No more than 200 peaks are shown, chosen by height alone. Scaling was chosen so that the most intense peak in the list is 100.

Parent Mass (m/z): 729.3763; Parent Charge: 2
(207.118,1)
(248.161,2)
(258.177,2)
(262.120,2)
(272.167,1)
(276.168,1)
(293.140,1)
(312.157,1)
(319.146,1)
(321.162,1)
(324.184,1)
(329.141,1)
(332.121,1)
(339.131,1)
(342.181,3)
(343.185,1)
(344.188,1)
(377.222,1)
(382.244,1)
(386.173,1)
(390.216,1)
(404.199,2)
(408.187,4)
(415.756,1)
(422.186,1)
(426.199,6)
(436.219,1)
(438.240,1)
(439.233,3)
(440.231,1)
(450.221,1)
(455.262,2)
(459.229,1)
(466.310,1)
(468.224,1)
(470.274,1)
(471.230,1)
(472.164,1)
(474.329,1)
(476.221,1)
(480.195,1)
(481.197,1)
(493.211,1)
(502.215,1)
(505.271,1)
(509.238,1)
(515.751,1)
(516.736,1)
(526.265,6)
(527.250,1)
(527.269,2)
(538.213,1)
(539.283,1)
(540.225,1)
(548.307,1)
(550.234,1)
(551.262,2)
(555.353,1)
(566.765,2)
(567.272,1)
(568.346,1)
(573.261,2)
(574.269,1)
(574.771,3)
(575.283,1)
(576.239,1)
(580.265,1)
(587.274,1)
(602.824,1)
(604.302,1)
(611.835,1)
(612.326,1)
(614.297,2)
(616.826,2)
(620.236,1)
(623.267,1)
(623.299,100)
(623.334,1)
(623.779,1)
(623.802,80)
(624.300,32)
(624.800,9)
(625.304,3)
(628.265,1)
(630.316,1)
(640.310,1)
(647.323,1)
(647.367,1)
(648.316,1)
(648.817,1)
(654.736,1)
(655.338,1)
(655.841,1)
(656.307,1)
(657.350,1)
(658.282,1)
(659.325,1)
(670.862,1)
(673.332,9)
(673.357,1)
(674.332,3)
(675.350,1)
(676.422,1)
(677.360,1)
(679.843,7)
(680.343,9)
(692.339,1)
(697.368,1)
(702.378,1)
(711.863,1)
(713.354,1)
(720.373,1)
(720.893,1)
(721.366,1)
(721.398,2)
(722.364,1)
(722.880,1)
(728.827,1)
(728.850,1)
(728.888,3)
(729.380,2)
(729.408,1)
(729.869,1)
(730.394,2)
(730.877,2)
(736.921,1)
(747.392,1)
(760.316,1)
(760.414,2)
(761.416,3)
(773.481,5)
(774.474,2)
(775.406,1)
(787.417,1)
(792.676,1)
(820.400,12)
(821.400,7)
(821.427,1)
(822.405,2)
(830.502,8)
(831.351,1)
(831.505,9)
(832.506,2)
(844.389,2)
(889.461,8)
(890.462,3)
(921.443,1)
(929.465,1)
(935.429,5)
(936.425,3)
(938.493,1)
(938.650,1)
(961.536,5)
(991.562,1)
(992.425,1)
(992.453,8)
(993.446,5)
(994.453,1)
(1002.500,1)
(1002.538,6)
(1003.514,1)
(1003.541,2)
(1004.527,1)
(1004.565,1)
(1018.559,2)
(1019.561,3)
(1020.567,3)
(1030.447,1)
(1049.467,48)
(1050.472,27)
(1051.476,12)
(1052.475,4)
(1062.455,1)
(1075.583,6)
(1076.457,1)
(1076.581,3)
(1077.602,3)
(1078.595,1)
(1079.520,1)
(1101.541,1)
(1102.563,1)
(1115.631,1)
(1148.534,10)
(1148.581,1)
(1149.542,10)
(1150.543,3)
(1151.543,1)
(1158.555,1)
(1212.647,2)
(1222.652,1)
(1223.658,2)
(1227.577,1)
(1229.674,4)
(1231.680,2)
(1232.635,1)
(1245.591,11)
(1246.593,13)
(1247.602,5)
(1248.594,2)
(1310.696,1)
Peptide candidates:
* VLPVGGDFFSYTR	almost certain
Modified residues: none
Calculated mass: 1456.7351 Da
Bond coverage: 11 of 12
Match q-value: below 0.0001
Residues whose order the peaks leave open: T12-R13
Explained peaks:
ion	m/z
y2	276.17
PVGGD internal	426.20
y3	439.23
b5	466.31
y7^2	468.22
y4-NH3	509.24
y9-NH3^2	516.74
y4	526.27
y4 13C	527.27
y10^2	574.77
y11-H2O^2	614.30
y11^2	623.30
y11^2 13C	623.80
y11^2 13C2	624.30
y11^2 13C3	624.80
y5-NH3	656.31
y5	673.33
y5 13C	674.33
y12^2	679.84
y12^2 13C	680.34
precursor-H2O^2	720.37
precursor^2	729.38
y6	820.40
y6 13C	821.40
y6 13C2	822.41
y7	935.43
y7 13C	936.43
y8	992.45
y9	1049.47
y9 13C	1050.47
y9 13C2	1051.48
y9 13C3	1052.48
y10	1148.53
y10 13C	1149.54
y10 13C2	1150.54
y10 13C3	1151.54
y11-H2O	1227.58
y11	1245.59
y11 13C	1246.59
y11 13C2	1247.60
Probable co-eluting peptide: VQNLIELVC[+57.0215]NVR, charge 2, m/z 728.90; its peaks: b3 342.18, b4 455.26, b5 568.35, y6 760.41, y7 889.46, y8 1002.54, y9 1115.63, y10 1229.67

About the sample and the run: organism=Adineta vaga. Proteins were subjected to digestion with trypsin. MS/MS acquired on timsTOF Pro.